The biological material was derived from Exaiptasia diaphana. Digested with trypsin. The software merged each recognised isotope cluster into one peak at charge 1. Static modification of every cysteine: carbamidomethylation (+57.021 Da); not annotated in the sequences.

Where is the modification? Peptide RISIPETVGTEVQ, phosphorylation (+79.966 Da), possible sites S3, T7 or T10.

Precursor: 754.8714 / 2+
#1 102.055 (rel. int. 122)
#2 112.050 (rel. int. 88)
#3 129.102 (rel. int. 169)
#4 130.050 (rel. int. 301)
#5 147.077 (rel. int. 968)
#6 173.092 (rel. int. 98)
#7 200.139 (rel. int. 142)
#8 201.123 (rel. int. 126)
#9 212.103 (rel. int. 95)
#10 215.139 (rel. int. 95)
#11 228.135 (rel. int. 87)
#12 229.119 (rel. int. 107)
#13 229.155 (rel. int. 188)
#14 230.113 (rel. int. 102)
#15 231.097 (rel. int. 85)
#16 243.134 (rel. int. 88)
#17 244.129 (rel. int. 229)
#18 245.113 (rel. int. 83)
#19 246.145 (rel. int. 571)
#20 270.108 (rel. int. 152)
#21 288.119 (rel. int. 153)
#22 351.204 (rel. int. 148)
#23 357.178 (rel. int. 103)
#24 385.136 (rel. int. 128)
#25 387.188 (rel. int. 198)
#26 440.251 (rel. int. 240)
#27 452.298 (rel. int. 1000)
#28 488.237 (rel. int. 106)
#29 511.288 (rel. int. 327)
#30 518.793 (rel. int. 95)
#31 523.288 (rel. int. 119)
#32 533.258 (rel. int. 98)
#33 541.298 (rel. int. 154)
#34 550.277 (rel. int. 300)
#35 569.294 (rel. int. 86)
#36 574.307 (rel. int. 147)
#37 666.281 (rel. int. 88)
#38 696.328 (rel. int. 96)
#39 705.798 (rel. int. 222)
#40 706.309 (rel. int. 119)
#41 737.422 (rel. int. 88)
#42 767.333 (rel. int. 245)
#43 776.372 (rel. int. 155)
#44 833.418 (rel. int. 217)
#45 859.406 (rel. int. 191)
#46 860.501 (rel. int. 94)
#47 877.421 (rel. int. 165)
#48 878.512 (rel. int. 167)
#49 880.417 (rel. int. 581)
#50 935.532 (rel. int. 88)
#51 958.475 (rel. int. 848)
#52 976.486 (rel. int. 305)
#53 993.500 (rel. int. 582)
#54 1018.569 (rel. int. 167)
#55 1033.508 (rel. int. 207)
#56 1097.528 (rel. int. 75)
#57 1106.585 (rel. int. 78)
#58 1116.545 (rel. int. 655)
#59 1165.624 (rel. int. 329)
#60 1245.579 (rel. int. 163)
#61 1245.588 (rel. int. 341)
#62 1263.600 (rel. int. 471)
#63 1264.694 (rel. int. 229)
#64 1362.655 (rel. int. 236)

The observation of b_4 at 550.277 and b_6 at 776.372 is consistent with S3 and inconsistent with T7. b_4 at 550.277, b_8 at 976.486 and b_9 at 1033.508: consistent with S3, not with T10. The location is S3: RIS[+79.9663]IPETVGTEVQ.

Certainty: very strong
Annotated peaks:
147.077	y_1
246.145	y_2
533.258	y_5
550.277	b_4
776.372	b_6
877.421	b_7
976.486	b_8
1033.508	b_9
1263.600	b_11
130.050	y_1-NH3
228.135	y_2-H2O
229.119	y_2-NH3
357.178	y_3-H2O
452.298	b_4-H3PO4
859.406	b_7-H2O
878.512	b_8-H3PO4
958.475	b_8-H2O
935.532	b_9-H3PO4
1116.545	b_10-H2O
518.793	b_10-H3PO4++
1165.624	b_11-H3PO4
1245.588	b_11-H2O
1264.694	b_12-H3PO4
201.123	int TV
231.097	int ET
270.108	int GTE-H2O
288.119	int GTE
387.188	int ETVG
102.055	Imm-E